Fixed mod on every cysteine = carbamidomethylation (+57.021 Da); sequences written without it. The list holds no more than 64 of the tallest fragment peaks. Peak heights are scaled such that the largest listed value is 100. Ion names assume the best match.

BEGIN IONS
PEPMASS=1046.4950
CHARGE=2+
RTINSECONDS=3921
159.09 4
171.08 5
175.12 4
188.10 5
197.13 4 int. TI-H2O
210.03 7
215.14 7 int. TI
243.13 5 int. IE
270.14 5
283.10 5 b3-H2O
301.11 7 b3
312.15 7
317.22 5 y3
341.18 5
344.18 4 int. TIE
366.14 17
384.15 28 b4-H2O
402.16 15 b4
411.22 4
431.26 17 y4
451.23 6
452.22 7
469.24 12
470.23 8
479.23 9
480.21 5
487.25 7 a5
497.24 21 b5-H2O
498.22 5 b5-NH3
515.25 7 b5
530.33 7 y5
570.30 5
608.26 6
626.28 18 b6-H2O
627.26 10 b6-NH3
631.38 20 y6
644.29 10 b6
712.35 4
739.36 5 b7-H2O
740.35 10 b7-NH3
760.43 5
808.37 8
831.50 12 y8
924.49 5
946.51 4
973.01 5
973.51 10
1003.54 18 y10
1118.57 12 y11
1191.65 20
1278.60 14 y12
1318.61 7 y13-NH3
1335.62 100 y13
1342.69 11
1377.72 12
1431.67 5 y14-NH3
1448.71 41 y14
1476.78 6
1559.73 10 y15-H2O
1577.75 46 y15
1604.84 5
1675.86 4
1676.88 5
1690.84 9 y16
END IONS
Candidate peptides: {"EGNTIEIGCDGDSITVNGIK": "99%"}
PTMs: only the fixed ones | Chemical formula: C85H142N24O35S | Intensity explained: 69% | From protein: Periostin (POSTN, Q15063) | Species: Homo sapiens | Measured neutral mass: 2090.975 Da | Order not fixed by the main ion series: E1-N3, G11-D12, S13-I14, G18-K20

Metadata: The material is from Homo sapiens. Sample conditions: material: lung tissue; clinical group: lung adenocarcinoma tumor; method: nanoLC-MS/MS, Q Exactive Plus, data-dependent, label-free. Fragmented by HCD.